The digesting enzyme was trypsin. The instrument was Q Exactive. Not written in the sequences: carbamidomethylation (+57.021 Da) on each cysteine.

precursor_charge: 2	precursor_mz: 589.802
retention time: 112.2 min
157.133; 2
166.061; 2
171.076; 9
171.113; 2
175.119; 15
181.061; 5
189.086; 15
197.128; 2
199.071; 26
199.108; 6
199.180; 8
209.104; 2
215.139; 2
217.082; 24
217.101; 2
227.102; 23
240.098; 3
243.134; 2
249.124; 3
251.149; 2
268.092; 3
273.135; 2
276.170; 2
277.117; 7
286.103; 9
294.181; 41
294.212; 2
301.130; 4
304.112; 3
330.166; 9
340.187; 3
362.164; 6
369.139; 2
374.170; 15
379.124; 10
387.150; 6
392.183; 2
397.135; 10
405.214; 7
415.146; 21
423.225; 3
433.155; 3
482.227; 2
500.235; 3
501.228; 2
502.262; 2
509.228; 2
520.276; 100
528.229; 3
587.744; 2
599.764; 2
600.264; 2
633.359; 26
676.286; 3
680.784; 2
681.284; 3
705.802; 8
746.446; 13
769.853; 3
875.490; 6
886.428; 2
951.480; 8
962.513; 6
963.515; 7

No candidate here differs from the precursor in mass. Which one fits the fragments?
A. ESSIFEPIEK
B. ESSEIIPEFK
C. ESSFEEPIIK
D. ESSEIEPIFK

Option B: ESSEIIPEFK.

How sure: 0.99
Peak annotations:
520.276	y_4
294.181	y_2
633.359	y_5
199.071	b_2-H2O
217.082	b_2
227.102	internal PE
415.146	b_4-H2O
374.170	internal PEF
189.086	a_2
746.446	y_6
286.103	b_3-H2O
330.166	internal SEI
277.117	internal EF
963.515	y_8 13C
405.214	y_3-H2O
875.490	y_7
199.108	internal PE-CO
962.513	y_8
304.112	b_3
249.124	internal EF-CO
340.187	internal IPE
423.225	y_3
528.229	b_5-H2O
433.155	b_4
502.262	y_4-H2O
215.139	internal EI-CO
243.134	internal EI
276.170	y_2-H2O